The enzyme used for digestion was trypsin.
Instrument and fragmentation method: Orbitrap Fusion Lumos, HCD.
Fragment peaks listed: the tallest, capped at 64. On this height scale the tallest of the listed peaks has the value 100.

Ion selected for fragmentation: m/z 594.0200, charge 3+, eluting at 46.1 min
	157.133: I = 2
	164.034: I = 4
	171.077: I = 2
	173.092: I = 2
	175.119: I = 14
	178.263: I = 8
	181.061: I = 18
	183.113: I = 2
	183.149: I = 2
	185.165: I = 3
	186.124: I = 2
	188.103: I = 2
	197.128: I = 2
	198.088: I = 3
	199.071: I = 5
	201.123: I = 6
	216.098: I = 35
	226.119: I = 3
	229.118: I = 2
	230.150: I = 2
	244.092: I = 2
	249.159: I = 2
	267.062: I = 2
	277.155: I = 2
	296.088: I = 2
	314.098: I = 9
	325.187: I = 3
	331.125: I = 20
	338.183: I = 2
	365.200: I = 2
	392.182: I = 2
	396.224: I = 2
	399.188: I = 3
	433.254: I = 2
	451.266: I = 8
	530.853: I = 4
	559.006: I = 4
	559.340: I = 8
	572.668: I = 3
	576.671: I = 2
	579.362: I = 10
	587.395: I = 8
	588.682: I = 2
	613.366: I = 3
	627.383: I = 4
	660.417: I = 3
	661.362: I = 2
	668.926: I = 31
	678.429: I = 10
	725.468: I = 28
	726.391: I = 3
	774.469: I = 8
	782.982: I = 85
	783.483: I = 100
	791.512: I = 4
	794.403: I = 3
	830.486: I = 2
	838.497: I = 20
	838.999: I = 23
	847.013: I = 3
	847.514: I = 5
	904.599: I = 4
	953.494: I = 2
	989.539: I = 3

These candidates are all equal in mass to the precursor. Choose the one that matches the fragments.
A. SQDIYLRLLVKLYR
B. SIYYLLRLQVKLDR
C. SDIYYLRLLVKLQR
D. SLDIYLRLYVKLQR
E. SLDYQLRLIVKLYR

It is A, SQDIYLRLLVKLYR. b and y ions matched: 16 for A, 3 for B, 2 for C, 3 for D and 12 for E.

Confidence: 99%
Peaks accounted for:
783.48	y12^2+i
782.98	y12^2
216.10	b2
668.93	y10^2
725.47	y11^2
839.00	y13-NH3^2+i
331.13	b3
838.50	y13-NH3^2
175.12	y1
678.43	y5
579.36	y4
314.10	b3-NH3
451.27	y3
587.40	y9^2
774.47	y12-NH3^2
201.12	internal DI-CO
199.07	b2-NH3
847.51	y13^2+i
530.85	y8^2
791.51	y6
904.60	y7
198.09	b2-H2O
847.01	y13^2
989.54	b8
660.42	y10-NH3^2
244.09	internal QD
338.18	y2
229.12	internal DI
188.10	a2
249.16	internal IY-CO
433.25	y3-H2O
392.18	internal DIY
277.16	internal IY